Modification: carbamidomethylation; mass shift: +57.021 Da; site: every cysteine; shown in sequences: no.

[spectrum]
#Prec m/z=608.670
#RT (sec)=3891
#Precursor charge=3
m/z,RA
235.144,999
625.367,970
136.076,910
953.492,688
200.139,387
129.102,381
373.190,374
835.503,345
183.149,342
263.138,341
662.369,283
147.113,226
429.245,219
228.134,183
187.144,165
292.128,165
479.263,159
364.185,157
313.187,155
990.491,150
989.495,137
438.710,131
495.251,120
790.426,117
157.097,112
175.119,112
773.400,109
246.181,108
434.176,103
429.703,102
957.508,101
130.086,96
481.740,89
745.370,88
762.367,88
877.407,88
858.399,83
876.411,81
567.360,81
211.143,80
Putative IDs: {"NIAHAHTMLPIPVGPQK": "high, 90%"}
Mods: none | Explained intensity: 55% | Backbone bonds with an ion: 7 of 16 | From protein: Protein misato homolog 1 (NEMVEDRAFT_v1g247699, A7SVU0) | Location: 357-373 | Protein's organism: Nematostella vectensis | Order not shown by the fragments: N1-I2, A3-T7, P10-I11, P12-V13, G14-Q16
Assigned peaks:
y1-H2O	129.10
y1-NH3	130.09
y1	147.11
VG internal	157.10
LP-CO internal	183.15
a2	200.14
LP internal	211.14
b2	228.13
y6 2+	313.19
b7-H2O 2+	364.19
b7 2+	373.19
y4	429.25
b8-H2O 2+	429.70
b8 2+	438.71
PVGPQ internal	479.26
b9 2+	495.25
y6	625.37
b7	745.37
y15-NH3 2+	790.43
y8	835.50
b8-H2O	858.40
b8	876.41
b8 iso1	877.41
b9	989.50
b9 iso1	990.49

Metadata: Sample from Nematostella vectensis. The peptides result from digestion with trypsin. Setup: Q Exactive, HCD.